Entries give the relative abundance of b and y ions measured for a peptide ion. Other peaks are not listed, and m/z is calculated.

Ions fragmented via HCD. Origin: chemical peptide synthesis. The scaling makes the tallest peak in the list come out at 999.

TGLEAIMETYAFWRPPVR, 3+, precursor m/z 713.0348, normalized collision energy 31
1. picco 159.076 int. 117 <b2>
2. picco 175.119 int. 123 <y1>
3. picco 272.160 int. 180 <b3>
4. picco 401.203 int. 99 <b4>
5. picco 468.293 int. 166 <y4>
6. picco 472.240 int. 147 <b5>
7. picco 479.275 int. 17 <y7++>
8. picco 514.793 int. 24 <y8++>
9. picco 585.324 int. 25 <b6>
10. picco 596.325 int. 51 <y9++>
11. picco 624.394 int. 18 <y5>
12. picco 646.849 int. 190 <y10++>
13. picco 711.370 int. 288 <y11++>
14. picco 776.890 int. 999 <y12++>
15. picco 833.432 int. 685 <y13++>
16. picco 868.951 int. 867 <y14++>
17. picco 933.472 int. 613 <y15++>
18. picco 990.014 int. 48 <y16++>
19. picco 1018.525 int. 68 <y17++>

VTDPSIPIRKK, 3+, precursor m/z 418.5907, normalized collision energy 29
1. picco 147.113 int. 39 <y1>
2. picco 201.123 int. 120 <b2>
3. picco 275.208 int. 8 <y2>
4. picco 316.150 int. 23 <b3>
5. picco 321.227 int. 96 <y5++>
6. picco 377.769 int. 30 <y6++>
7. picco 413.203 int. 13 <b4>
8. picco 421.285 int. 27 <y7++>
9. picco 431.309 int. 16 <y3>
10. picco 469.811 int. 980 <y8++>
11. picco 500.235 int. 21 <b5>
12. picco 527.324 int. 159 <y9++>
13. picco 544.393 int. 25 <y4>
14. picco 554.330 int. 7 <b10++>
15. picco 577.848 int. 179 <y10++>
16. picco 613.319 int. 3 <b6>
17. picco 641.446 int. 999 <y5>
18. picco 754.530 int. 78 <y6>
19. picco 841.562 int. 106 <y7>
20. picco 938.615 int. 67 <y8>

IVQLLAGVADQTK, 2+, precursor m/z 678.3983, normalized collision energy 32
1. picco 147.113 int. 35 <y1>
2. picco 213.160 int. 263 <b2>
3. picco 248.160 int. 77 <y2>
4. picco 331.179 int. 5 <y6++>
5. picco 341.218 int. 999 <b3>
6. picco 376.219 int. 131 <y3>
7. picco 395.209 int. 4 <y8++>
8. picco 451.751 int. 5 <y9++>
9. picco 454.302 int. 337 <b4>
10. picco 491.246 int. 197 <y4>
11. picco 562.283 int. 347 <y5>
12. picco 567.386 int. 67 <b5>
13. picco 638.424 int. 36 <b6>
14. picco 661.352 int. 115 <y6>
15. picco 695.445 int. 19 <b7>
16. picco 718.373 int. 834 <y7>
17. picco 789.410 int. 880 <y8>
18. picco 794.513 int. 8 <b8>
19. picco 902.494 int. 581 <y9>
20. picco 1015.578 int. 319 <y10>
21. picco 1143.637 int. 120 <y11>
22. picco 1242.705 int. 17 <y12>

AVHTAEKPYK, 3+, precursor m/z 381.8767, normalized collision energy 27
1. picco 147.113 int. 265 <y1>
2. picco 171.113 int. 228 <b2>
3. picco 407.229 int. 944 <y3>
4. picco 418.729 int. 285 <y7++>
5. picco 487.259 int. 999 <y8++>
6. picco 664.366 int. 191 <y5>
7. picco 836.451 int. 252 <y7>

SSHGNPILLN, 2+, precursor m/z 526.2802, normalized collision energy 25
1. picco 133.061 int. 642 <y1>
2. picco 246.145 int. 392 <y2>
3. picco 290.627 int. 10 <b6++>
4. picco 347.169 int. 117 <b7++>
5. picco 359.229 int. 48 <y3>
6. picco 403.711 int. 394 <b8++>
7. picco 460.253 int. 111 <b9++>
8. picco 483.195 int. 25 <b5>
9. picco 569.366 int. 17 <y5>
10. picco 580.247 int. 25 <b6>
11. picco 693.331 int. 261 <b7>
12. picco 806.416 int. 999 <b8>
13. picco 919.500 int. 460 <b9>

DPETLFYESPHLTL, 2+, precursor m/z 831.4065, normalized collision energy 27
1. picco 132.102 int. 19 <y1>
2. picco 213.087 int. 324 <b2>
3. picco 233.150 int. 45 <y2>
4. picco 342.130 int. 494 <b3>
5. picco 346.234 int. 14 <y3>
6. picco 443.177 int. 710 <b4>
7. picco 483.293 int. 177 <y4>
8. picco 553.779 int. 15 <y9++>
9. picco 556.261 int. 542 <b5>
10. picco 580.345 int. 540 <y5>
11. picco 658.793 int. 99 <b11++>
12. picco 667.377 int. 434 <y6>
13. picco 703.330 int. 469 <b6>
14. picco 715.335 int. 61 <b12++>
15. picco 725.367 int. 11 <y12++>
16. picco 765.859 int. 65 <b13++>
17. picco 773.893 int. 87 <y13++>
18. picco 796.420 int. 317 <y7>
19. picco 866.393 int. 185 <b7>
20. picco 959.483 int. 732 <y8>
21. picco 995.436 int. 142 <b8>
22. picco 1082.468 int. 45 <b9>
23. picco 1106.552 int. 999 <y9>
24. picco 1219.636 int. 338 <y10>
25. picco 1320.683 int. 185 <y11>
26. picco 1449.726 int. 21 <y12>

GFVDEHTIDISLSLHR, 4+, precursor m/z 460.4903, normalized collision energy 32
1. picco 156.593 int. 24 <y2++>
2. picco 175.119 int. 205 <y1>
3. picco 205.097 int. 205 <b2>
4. picco 213.135 int. 31 <y3++>
5. picco 256.651 int. 114 <y4++>
6. picco 312.178 int. 211 <y2>
7. picco 313.193 int. 88 <y5++>
8. picco 356.709 int. 113 <y6++>
9. picco 413.251 int. 36 <y7++>
10. picco 425.262 int. 235 <y3>
11. picco 470.764 int. 17 <y8++>
12. picco 512.294 int. 999 <y4>
13. picco 512.599 int. 49 <y13+++>
14. picco 545.621 int. 46 <y14+++>
15. picco 577.830 int. 27 <y10++>
16. picco 625.378 int. 358 <y5>
17. picco 646.359 int. 41 <y11++>
18. picco 712.410 int. 462 <y6>
19. picco 768.394 int. 49 <y13++>
20. picco 825.494 int. 49 <y7>
21. picco 940.521 int. 101 <y8>
22. picco 1014.453 int. 20 <b9>
23. picco 1053.605 int. 40 <y9>
24. picco 1154.653 int. 27 <y10>

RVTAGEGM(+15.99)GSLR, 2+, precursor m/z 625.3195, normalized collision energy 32
1. picco 175.119 int. 999 <y1>
2. picco 256.177 int. 135 <b2>
3. picco 288.203 int. 101 <y2>
4. picco 357.224 int. 90 <b3>
5. picco 409.695 int. 105 <b8++>
6. picco 428.262 int. 93 <b4>
7. picco 432.257 int. 265 <y4>
8. picco 481.722 int. 72 <b10++>
9. picco 485.283 int. 77 <b5>
10. picco 614.326 int. 783 <b6>
11. picco 636.313 int. 281 <y6>
12. picco 671.347 int. 195 <b7>
13. picco 818.383 int. 114 <b8>
14. picco 822.377 int. 112 <y8>
15. picco 875.404 int. 124 <b9>
16. picco 893.415 int. 75 <y9>
17. picco 962.436 int. 204 <b10>
18. picco 994.462 int. 215 <y10>
19. picco 1075.520 int. 288 <b11>
20. picco 1093.531 int. 300 <y11>

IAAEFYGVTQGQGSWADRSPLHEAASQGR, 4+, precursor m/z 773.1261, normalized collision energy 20
1. picco 175.119 int. 25 <y1>
2. picco 185.128 int. 328 <b2>
3. picco 256.166 int. 134 <b3>
4. picco 385.208 int. 139 <b4>
5. picco 428.207 int. 44 <y8++>
6. picco 436.897 int. 23 <y12+++>
7. picco 518.268 int. 18 <y5>
8. picco 532.277 int. 106 <b5>
9. picco 533.275 int. 48 <y10++>
10. picco 589.305 int. 27 <y6>
11. picco 608.963 int. 42 <y17+++>
12. picco 654.842 int. 28 <y12++>
13. picco 670.656 int. 101 <y19+++>
14. picco 695.340 int. 120 <b6>
15. picco 712.355 int. 30 <y13++>
16. picco 713.342 int. 47 <y20+++>
17. picco 718.348 int. 53 <y7>
18. picco 747.025 int. 328 <y21+++>
19. picco 747.874 int. 30 <y14++>
20. picco 752.361 int. 63 <b7>
21. picco 780.048 int. 115 <y22+++>
22. picco 799.055 int. 768 <y23+++>
23. picco 851.430 int. 46 <b8>
24. picco 853.409 int. 657 <y24+++>
25. picco 855.407 int. 26 <y8>
26. picco 902.432 int. 529 <y25+++>
27. picco 912.940 int. 46 <y17++>
28. picco 945.446 int. 234 <y26+++>
29. picco 953.455 int. 23 <b27+++>
30. picco 969.125 int. 533 <y27+++>
31. picco 969.461 int. 999 <b18++>
32. picco 976.970 int. 22 <y18++>
33. picco 992.804 int. 112 <y28+++>
34. picco 1005.480 int. 55 <y19++>
35. picco 1069.510 int. 27 <y20++>
36. picco 1120.034 int. 69 <y21++>
37. picco 1198.078 int. 40 <y23++>

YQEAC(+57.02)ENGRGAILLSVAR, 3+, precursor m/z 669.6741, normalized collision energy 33
1. picco 175.119 int. 65 <y1>
2. picco 246.156 int. 12 <y2>
3. picco 292.129 int. 203 <b2>
4. picco 345.224 int. 12 <y3>
5. picco 421.172 int. 50 <b3>
6. picco 432.257 int. 63 <y4>
7. picco 492.209 int. 4 <b4>
8. picco 528.338 int. 4 <y10++>
9. picco 545.341 int. 56 <y5>
10. picco 556.849 int. 34 <y11++>
11. picco 613.870 int. 92 <y12++>
12. picco 658.425 int. 58 <y6>
13. picco 678.391 int. 78 <y13++>
14. picco 758.407 int. 187 <y14++>
15. picco 771.509 int. 27 <y7>
16. picco 793.925 int. 396 <y15++>
17. picco 842.546 int. 5 <y8>
18. picco 858.446 int. 999 <y16++>
19. picco 899.567 int. 42 <y9>
20. picco 922.476 int. 103 <y17++>

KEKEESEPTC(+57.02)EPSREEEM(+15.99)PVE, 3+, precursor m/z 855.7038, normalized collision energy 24
1. picco 148.060 int. 59 <y1>
2. picco 247.129 int. 22 <y2>
3. picco 344.182 int. 397 <y3>
4. picco 491.217 int. 27 <y4>
5. picco 529.754 int. 24 <b9++>
6. picco 609.769 int. 47 <y10++>
7. picco 674.290 int. 123 <y11++>
8. picco 844.383 int. 40 <b14++>
9. picco 860.400 int. 52 <b7>
10. picco 973.426 int. 81 <b16++>
11. picco 1037.947 int. 151 <b17++>
12. picco 1111.465 int. 999 <b18++>
13. picco 1209.525 int. 46 <b20++>
14. picco 1218.531 int. 46 <y10>

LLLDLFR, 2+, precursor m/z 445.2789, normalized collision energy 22
1. picco 175.119 int. 9 <y1>
2. picco 227.175 int. 387 <b2>
3. picco 322.187 int. 21 <y2>
4. picco 332.195 int. 41 <y5++>
5. picco 340.259 int. 26 <b3>
6. picco 388.737 int. 25 <y6++>
7. picco 435.271 int. 61 <y3>
8. picco 455.286 int. 15 <b4>
9. picco 550.298 int. 213 <y4>
10. picco 568.370 int. 4 <b5>
11. picco 663.382 int. 999 <y5>
12. picco 715.439 int. 1 <b6>
13. picco 776.466 int. 130 <y6>